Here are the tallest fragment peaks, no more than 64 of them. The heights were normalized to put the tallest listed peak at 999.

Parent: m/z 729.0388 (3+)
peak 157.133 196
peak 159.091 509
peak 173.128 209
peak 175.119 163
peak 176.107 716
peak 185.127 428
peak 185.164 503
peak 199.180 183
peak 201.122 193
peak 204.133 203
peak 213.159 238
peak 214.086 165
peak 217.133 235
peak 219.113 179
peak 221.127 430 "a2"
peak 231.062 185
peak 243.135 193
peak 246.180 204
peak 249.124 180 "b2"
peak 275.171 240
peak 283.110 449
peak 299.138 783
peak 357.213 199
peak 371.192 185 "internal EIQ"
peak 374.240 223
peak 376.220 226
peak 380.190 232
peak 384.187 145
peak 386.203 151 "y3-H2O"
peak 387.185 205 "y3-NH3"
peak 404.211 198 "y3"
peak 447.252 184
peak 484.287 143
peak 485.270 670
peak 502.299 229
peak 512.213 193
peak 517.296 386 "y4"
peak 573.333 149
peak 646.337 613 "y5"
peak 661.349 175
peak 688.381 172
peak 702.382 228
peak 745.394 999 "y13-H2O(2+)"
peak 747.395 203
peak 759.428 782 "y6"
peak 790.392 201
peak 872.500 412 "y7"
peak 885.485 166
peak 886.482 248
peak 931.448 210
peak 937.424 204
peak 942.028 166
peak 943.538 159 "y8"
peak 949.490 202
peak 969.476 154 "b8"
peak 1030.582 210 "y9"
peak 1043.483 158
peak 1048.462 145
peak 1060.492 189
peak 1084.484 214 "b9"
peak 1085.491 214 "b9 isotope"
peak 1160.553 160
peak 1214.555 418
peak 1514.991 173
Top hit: FTQSDVYKDASALIEIQEK (confidence 0.99)
Mods: none
Chemical formula: C97H153N23O34
Monoisotopic mass: 2184.0950 Da
Mass error: -0.2 ppm
Bond coverage: 10 of 18
From protein: Protein SST2 (SST2, P11972)
Protein positions: 679-697

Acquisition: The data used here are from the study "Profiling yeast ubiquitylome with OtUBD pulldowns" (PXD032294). Taxonomy: Saccharomyces cerevisiae. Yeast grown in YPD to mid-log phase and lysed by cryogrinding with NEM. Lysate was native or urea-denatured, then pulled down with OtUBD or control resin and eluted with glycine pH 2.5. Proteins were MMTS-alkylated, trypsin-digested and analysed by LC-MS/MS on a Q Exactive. Conditions of this sample: material: whole cell lysate, affinity pulldown eluate; medium: YPD; time: mid-exponential phase. Proteins were digested with trypsin. Instrument = Q Exactive.